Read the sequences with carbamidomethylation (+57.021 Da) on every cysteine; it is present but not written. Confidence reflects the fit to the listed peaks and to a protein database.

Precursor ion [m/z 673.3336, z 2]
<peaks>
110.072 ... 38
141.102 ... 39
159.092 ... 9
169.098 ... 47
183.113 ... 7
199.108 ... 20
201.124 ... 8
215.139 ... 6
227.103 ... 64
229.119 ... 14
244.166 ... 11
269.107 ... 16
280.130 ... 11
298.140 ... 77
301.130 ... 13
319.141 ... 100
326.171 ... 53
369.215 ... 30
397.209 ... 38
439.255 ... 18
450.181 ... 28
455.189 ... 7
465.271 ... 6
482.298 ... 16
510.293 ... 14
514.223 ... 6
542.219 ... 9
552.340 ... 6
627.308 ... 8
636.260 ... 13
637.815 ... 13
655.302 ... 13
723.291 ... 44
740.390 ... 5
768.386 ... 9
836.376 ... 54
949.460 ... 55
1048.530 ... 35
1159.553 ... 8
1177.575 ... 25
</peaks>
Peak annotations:
y2: 319.14
y3: 450.18
y4: 636.26
y5: 723.29
y6: 836.38
y7: 949.46
y8: 1048.53
y9: 1177.58
y10(2+): 637.82
b2: 169.10
b3: 298.14
b4: 397.21
b5: 510.29
y2-H2O: 301.13
y9-H2O: 1159.55
b3-H2O: 280.13
a2: 141.10
a4: 369.22
a5: 482.30
int(LS-H2O): 183.11
int(PE-CO): 199.11
int(LS): 201.12
int(PE): 227.10
int(EV): 229.12
int(MH): 269.11
int(PEV): 326.17
int(PEVI): 439.26
int(WMH): 455.19
int(SWMH): 542.22
int(PEVIL): 552.34
immonium H: 110.07
immonium W: 159.09
Rank 1: APEVILSWMHY
How sure: 99%
Alternatives: none in contention
PTMs: none; Chemical formula: C64H92N14O16S; Error: -0.7 ppm; Explained intensity: 94%; Protein: Mitogen-activated protein kinase 13 (MAPK13, O15264); Residues: 190-200; Taxon: Homo sapiens; Observed mass: 1344.653 Da; Order not shown by the fragments: H10-Y11

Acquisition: The sample under study is from Homo sapiens. Which fragmentation method? HCD.